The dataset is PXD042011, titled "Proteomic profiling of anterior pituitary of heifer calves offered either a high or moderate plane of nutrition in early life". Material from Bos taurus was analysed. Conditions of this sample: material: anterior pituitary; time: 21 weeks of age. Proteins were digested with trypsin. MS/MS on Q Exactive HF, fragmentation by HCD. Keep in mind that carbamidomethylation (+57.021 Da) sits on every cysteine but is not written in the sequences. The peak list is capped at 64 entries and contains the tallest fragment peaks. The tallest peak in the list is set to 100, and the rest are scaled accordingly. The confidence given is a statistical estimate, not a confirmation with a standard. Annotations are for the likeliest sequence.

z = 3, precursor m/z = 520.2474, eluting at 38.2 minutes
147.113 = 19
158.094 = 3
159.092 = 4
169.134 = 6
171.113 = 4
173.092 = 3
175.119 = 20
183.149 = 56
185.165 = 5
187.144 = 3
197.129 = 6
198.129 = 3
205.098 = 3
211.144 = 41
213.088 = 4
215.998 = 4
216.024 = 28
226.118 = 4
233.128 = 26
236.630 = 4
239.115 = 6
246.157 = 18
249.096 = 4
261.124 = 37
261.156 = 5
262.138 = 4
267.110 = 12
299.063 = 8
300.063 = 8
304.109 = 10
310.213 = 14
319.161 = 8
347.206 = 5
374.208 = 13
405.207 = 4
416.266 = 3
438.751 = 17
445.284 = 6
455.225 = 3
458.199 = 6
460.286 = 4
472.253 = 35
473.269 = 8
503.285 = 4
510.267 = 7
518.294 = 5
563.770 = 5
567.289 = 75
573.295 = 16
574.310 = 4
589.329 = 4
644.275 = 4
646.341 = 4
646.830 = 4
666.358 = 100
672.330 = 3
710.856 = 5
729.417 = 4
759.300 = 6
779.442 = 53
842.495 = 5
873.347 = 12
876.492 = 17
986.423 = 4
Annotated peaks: 175.119 = y1 | 246.157 = y2 | 472.253 = y4 | 236.630 = y4++ | 573.295 = y5 | 458.199 = b4 | 644.275 = b5 | 759.300 = b6 | 873.347 = b7 | 986.423 = b8 | 158.094 = y1-NH3 | 455.225 = y4-NH3 | 159.092 = imm W
Candidate peptides:
#1 DRGEWDNLTPEAR (confident, 99%)
Modifications: none
Chemical formula: C65H99N21O24
Intensity explained: 16%
Backbone bonds with an ion: 8 of 12
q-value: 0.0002
Protein: Ubiquitin conjugation factor E4 A (UBE4A, A5PKG6)
Organism: Bos taurus
Neutral mass: 1557.720 Da
Residues whose order the peaks leave open: D1-E4, P10-E11